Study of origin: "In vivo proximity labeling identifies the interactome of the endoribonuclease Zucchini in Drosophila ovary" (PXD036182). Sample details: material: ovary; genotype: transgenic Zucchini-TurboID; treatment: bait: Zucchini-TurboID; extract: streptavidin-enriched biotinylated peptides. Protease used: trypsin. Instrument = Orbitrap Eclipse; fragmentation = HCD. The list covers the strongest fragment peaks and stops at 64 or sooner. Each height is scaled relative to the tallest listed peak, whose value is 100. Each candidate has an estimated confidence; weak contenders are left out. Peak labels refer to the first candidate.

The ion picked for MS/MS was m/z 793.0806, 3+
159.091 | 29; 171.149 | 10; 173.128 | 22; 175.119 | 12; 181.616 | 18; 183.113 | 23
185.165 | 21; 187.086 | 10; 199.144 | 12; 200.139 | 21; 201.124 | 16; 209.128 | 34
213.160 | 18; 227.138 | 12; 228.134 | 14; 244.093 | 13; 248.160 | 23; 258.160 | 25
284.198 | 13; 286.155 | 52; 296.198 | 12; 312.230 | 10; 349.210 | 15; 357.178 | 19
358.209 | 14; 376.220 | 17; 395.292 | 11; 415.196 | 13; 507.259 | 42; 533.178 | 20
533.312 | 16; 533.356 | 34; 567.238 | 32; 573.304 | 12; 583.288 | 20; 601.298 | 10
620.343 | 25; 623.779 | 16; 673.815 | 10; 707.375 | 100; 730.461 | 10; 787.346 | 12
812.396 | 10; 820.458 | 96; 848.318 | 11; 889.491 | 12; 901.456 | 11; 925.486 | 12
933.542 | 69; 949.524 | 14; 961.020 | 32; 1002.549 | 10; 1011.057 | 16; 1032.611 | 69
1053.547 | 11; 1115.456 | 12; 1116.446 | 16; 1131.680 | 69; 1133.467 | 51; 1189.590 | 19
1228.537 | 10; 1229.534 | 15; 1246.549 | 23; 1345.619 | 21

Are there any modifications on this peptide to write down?
Yes, the following: carbamidomethylation on C6.

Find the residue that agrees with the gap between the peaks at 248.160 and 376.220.
Observed 128.060, residue mass 128.059, matched to glutamine (Q).

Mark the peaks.
248.160: y2+ +TK
376.220: y3+ +Q
507.259: y4+ +M
620.343: y5+ +L
707.375: y6+ +S
820.458: y7+ +L
933.542: y8+ +L
1032.611: y9+ +V
1131.680: y10+ +V
286.155: b2+ +VW
415.196: b3+ +E
601.298: b5+ +SV
1133.467: b10+
1246.549: b11+ +I
1345.619: b12+ +V
358.209: y3-H2O+
583.288: b5-H2O+
1115.456: b10-H2O+
1116.446: b10-NH3+
1228.537: b11-H2O+
1229.534: b11-NH3+
258.160: a2+
573.304: a5+
171.149: int VV-CO
173.128: int LS-CO
183.113: int LS-H2O
185.165: int IV-CO
199.144: int VV
201.124: int LS
213.160: int IV
312.230: int IVV
159.091: imm W

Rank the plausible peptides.
VWESVC(+57.02)SNNGIVVLLSLMQTK
Confidence: secure

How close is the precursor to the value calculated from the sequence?
theoretical_mz=793.0800; error=+0.8 ppm.

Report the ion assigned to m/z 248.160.
Ion: y2+. m/z: 248.160. Corresponds to the last 2 residues (TK), charge 1+.

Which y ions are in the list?
y2, y3, y4, y5, y6, y7, y8, y9 and y10.

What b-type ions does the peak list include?
b2, b3, b5, b10, b11 and b12.